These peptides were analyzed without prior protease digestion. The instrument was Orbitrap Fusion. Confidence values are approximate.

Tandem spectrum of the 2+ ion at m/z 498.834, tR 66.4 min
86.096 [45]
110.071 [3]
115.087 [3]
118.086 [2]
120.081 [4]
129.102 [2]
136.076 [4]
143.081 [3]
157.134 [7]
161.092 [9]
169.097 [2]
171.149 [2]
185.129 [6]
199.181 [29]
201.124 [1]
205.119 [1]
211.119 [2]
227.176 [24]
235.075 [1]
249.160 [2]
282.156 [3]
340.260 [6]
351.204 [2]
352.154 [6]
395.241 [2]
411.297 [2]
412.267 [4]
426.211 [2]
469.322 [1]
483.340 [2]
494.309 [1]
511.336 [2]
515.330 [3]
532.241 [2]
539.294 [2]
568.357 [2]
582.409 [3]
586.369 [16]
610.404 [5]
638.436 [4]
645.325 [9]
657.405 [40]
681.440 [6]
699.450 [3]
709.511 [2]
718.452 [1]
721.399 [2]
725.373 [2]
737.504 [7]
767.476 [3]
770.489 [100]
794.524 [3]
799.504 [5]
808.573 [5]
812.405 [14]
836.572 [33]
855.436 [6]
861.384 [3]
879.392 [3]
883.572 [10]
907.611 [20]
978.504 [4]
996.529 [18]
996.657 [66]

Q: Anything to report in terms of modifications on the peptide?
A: Nope.

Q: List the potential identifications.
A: LLLAARVVAA
Probability correct: 0.99

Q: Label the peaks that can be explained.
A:
immonium L/I 86.096
y2-H2O 143.081
LA-CO internal 157.134
y2 161.092
LA internal 185.129
a2 199.181
b2 227.176
b3 340.260
b4 411.297
LAAR internal 412.267
y5 515.330
y6 586.369
b6 638.436
y7 657.405
a7 709.511
b7 737.504
y8 770.489
a8 808.573
b8 836.572
y9 883.572
b9 907.611
prec 996.657

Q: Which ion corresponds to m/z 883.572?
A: The peak at m/z 883.572 is the ion y9, which here means the last 9 residues (LLAARVVAA), charge 1+.

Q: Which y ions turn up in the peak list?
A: y2, y5, y6, y7, y8 and y9.

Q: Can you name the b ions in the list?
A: b2, b3, b4, b6, b7, b8 and b9.